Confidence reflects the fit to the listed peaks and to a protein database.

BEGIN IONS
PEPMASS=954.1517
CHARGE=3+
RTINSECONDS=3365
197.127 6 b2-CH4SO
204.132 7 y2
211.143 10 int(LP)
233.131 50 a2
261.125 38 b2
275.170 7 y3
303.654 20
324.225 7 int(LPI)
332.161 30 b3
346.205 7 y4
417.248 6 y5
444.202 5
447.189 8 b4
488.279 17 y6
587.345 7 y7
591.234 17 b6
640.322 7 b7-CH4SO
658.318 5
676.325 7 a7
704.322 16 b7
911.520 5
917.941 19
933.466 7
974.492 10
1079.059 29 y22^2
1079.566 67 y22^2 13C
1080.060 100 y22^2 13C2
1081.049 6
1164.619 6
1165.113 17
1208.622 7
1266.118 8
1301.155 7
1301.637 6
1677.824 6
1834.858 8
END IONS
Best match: M[Oxidation]LADSGLPIISADSMEEAAQKVVAAAAGK (strong)
Mods: oxidation on M1
Share of listed intensity explained: 76%
Backbone bonds with an ion: 11 of 28
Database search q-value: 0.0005
Order taken from the database: M1-L2, S5-G6, P8-V22, G28-K29

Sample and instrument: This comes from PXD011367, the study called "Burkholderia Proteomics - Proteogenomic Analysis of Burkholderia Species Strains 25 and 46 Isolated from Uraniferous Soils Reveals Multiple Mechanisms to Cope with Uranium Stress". This one is from Burkholderia sp. H5.7(2011). Conditions of this sample: strain: SRS-46; genome: SAMN08567954; material: cells; treatment: uranyl nitrate; dose: 1000 µM uranium; time: 1 day; medium: 4 M medium with 0.04% yeast extract. Digestion protease: trypsin. Instrument of acquisition: Q Exactive.